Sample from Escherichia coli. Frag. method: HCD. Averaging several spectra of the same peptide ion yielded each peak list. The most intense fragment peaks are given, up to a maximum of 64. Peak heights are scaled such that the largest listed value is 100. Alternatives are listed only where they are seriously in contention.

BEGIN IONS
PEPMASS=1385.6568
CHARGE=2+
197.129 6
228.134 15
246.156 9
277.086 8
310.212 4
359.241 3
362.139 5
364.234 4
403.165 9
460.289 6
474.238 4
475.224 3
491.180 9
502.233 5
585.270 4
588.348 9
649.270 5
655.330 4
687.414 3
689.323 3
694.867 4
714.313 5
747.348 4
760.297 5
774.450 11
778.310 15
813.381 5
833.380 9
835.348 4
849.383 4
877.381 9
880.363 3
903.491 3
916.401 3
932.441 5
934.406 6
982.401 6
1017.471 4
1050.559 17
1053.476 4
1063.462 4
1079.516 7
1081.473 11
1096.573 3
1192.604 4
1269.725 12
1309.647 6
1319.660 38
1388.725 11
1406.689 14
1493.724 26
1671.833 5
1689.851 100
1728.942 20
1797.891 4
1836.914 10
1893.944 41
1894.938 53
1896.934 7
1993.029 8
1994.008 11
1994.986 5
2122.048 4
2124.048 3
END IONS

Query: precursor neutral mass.
Multiplying (m/z − 1.00728) by 2 gives a neutral mass of 2769.299 Da.

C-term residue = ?
It is arginine (R).

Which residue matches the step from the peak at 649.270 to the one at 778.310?
The interval measures 129.040 and matches glutamate (E), residue mass 129.043.

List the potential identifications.
MGVDVM(ox)EVGFPVSSPGDFESVQTIAR [0.99]

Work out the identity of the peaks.
197.13 int. PV, 228.13 int. VQ, 246.16 y(2), 277.09 int. M(ox)E, 359.24 y(3), 362.14 int. DVM(ox), 403.17 b(4), 460.29 y(4), 474.24 a(5), 475.22 int. VM(ox)EV, 491.18 int. DVM(ox)E, 502.23 b(5), 585.27 b(6)-CH4SO, 588.35 y(5), 649.27 b(6), 687.41 y(6), 714.31 b(7)-CH4SO, 760.30 b(7)-H2O, 774.45 y(7), 778.31 b(7), 813.38 b(8)-CH4SO, 849.38 a(8), 877.38 b(8), 903.49 y(8), 934.41 b(9), 1017.47 b(10)-CH4SO, 1050.56 y(9), 1053.48 a(10), 1063.46 b(10)-H2O, 1081.47 b(10), 1319.66 y(12), 1406.69 y(13), 1493.72 y(14), 1671.83 y(16)-H2O, 1689.85 y(16), 1836.91 y(17), 1893.94 y(18), 1894.94 y(18) isotope, 2122.05 y(20)

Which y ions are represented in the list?
y2, y3, y4, y5, y6, y7, y8, y9, y12, y13, y14, y16, y17, y18 and y20.